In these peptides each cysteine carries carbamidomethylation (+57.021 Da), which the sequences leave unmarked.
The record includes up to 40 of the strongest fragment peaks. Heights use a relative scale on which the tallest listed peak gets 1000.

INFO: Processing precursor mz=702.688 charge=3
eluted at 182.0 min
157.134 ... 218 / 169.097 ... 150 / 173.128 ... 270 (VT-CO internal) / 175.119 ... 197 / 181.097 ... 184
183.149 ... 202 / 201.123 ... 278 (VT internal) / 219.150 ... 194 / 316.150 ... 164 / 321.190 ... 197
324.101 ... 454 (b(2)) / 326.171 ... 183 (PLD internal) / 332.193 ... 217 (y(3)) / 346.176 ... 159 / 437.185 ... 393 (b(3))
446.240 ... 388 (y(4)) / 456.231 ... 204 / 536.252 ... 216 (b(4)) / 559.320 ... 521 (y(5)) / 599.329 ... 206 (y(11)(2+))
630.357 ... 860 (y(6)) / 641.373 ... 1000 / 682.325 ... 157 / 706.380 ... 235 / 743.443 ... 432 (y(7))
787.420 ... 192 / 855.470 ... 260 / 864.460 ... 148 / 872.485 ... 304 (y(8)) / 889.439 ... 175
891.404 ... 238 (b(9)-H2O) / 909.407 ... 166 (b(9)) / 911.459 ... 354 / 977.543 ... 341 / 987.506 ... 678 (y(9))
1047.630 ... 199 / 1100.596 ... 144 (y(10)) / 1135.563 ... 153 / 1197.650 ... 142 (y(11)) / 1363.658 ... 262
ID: YCLVTGGTGPLDELAINGQK [99%]
Modifications: only the fixed ones
Formula: C91H148N24O31S
Calculated monoisotopic mass: 2105.0463 Da
Matched intensity: 53%
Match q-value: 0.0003
Peptide ends: one end was not made by the enzyme

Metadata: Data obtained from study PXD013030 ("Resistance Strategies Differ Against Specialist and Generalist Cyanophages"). Recorded for this sample: organism: Synechococcus; treatment: cyanophage infection. Enzymatic digestion was performed using trypsin. The instrument was Q Exactive, and the fragmentation method was HCD.